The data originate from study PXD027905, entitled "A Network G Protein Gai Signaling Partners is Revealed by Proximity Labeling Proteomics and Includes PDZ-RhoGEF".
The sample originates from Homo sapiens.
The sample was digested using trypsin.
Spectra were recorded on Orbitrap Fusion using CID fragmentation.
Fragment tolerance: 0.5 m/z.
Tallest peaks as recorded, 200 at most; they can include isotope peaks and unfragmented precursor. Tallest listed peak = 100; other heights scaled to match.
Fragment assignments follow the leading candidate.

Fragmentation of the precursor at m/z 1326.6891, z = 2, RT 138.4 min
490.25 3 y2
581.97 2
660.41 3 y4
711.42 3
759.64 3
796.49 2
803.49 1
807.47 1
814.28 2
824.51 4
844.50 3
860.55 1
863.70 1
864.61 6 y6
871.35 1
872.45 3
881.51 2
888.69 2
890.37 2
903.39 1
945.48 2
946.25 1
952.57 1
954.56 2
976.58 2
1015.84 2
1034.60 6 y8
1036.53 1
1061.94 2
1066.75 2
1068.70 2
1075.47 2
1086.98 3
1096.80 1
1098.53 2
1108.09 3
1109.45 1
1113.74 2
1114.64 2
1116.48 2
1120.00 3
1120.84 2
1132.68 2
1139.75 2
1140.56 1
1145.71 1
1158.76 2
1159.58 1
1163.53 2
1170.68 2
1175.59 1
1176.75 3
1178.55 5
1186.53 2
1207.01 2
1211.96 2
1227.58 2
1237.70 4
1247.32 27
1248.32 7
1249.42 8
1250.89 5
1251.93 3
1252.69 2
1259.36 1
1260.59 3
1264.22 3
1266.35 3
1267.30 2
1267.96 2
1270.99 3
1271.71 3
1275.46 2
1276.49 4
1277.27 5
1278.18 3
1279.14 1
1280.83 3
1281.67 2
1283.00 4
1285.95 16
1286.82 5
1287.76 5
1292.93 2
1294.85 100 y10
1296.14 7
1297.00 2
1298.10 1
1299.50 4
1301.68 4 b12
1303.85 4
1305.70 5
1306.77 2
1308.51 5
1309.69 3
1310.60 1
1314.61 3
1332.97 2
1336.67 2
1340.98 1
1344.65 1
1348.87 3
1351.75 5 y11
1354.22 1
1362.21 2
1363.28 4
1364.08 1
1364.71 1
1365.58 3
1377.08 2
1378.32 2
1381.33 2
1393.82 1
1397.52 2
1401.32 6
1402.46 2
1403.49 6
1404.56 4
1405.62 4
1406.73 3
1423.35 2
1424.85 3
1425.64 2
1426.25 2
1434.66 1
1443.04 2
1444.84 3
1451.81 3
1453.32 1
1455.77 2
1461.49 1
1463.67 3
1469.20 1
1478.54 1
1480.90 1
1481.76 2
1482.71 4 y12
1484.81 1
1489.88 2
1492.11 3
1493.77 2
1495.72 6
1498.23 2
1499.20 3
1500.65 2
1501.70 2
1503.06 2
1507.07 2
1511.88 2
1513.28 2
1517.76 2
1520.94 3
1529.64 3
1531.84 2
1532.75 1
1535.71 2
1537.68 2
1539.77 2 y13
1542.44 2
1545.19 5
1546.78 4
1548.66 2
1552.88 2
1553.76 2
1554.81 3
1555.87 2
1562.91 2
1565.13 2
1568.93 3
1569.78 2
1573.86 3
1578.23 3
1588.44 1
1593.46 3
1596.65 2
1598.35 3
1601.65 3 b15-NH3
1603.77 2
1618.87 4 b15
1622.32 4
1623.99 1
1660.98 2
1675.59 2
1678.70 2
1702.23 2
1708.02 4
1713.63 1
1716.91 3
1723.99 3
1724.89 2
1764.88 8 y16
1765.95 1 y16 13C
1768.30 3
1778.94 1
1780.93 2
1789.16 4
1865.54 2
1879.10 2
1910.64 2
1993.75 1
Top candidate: (tmt)-GIGM(ox)GNIGPAGMGMEGIGFGINK(tmt)
Probability correct: 65%
Lower-ranked matches: (tmt)-GIGMGNIGPAGM(ox)GMEGIGFGINK(tmt), 35%
Too few site-determining ions to place the modification firmly.
Measured neutral mass: 2651.364 Da